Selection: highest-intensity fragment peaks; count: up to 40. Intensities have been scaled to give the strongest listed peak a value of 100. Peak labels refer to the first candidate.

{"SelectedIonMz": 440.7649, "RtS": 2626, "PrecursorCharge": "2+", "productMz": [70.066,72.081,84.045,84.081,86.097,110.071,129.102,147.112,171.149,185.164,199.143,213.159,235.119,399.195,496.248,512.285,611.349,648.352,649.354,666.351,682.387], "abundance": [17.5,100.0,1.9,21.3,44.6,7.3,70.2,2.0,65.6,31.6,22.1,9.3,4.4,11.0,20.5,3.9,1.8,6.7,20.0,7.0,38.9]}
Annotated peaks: 147.112 y1 +K | 399.195 y3 +HD | 512.285 y4 +L | 611.349 y5 +V | 682.387 y6 +A | 199.143 b2 +VV | 129.102 y1-H2O | 171.149 a2 | 185.164 internal VL-CO | 213.159 internal VL | 72.081 immonium V | 84.081 immonium K-NH3 | 86.097 immonium L/I | 110.071 immonium H
Best match: VVAVLHDK
Confidence: 99%
Close rivals: none close
Formula: C40H69N11O11; Theoretical neutral mass: 879.5178 Da; Mass error: -2.9 ppm; Bonds covered: 5 of 7; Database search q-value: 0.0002; Source protein: Branched-chain amino acids ABC transporter-periplasmic leucine binding subunit (livK, Q88NR4); Protein positions: 163-170; Taxon: Pseudomonas putida; Measured neutral mass: 879.515 Da

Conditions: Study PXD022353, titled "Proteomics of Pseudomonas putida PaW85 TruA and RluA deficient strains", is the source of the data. Taxonomy: Pseudomonas putida KT2440. Sample conditions: strain: PaW85 (KT2440 isogenic); material: whole cells; genotype: rluA deletion; medium: M9 glucose + casamino acids; time: mid-log phase. Protein digestion was performed with trypsin. The peptides were measured on LTQ Orbitrap XL.